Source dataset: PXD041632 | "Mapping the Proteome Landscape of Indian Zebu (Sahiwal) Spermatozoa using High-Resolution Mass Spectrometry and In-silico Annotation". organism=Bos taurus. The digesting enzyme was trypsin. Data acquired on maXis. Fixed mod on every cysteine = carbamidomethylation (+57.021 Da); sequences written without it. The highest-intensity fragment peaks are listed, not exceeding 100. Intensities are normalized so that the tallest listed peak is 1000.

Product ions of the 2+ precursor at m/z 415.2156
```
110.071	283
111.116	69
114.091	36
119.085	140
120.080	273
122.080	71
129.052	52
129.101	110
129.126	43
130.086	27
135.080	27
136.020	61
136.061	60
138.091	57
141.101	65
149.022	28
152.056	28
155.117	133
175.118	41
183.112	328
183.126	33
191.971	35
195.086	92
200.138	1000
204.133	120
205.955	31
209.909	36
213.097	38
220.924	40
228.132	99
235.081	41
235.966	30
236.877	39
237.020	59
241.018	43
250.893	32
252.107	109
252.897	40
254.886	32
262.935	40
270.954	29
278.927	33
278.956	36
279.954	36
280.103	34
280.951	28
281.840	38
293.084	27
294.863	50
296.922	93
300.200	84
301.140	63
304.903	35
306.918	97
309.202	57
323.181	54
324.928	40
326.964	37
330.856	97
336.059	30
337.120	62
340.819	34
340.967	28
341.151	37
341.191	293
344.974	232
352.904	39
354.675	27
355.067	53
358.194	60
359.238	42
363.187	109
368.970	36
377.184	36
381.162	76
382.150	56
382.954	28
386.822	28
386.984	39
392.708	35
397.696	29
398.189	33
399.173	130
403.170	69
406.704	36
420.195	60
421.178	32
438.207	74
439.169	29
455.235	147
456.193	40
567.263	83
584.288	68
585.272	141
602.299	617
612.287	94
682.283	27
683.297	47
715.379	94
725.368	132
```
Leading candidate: NLFNHGK
Certainty: near certain
Molecular formula: C37H56N12O10 | Calculated monoisotopic mass: 828.4242 Da | Precursor mass error: -9.1 ppm | Backbone bonds with an ion: 5 of 6 | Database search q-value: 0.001 | Precursor neutral mass: 828.417 Da
Ions assigned:
110.07 imm. H
120.08 imm. F
129.10 y1-H2O
130.09 y1-NH3
200.14 a2
204.13 y2
228.13 b2
323.18 y3-H2O
341.19 y3
358.19 y6^2
399.17 int(FNH)
406.70 prec-NH3^2
438.21 y4-NH3
455.24 y4
456.19 int(FNHG)
585.27 y5-NH3
602.30 y5
715.38 y6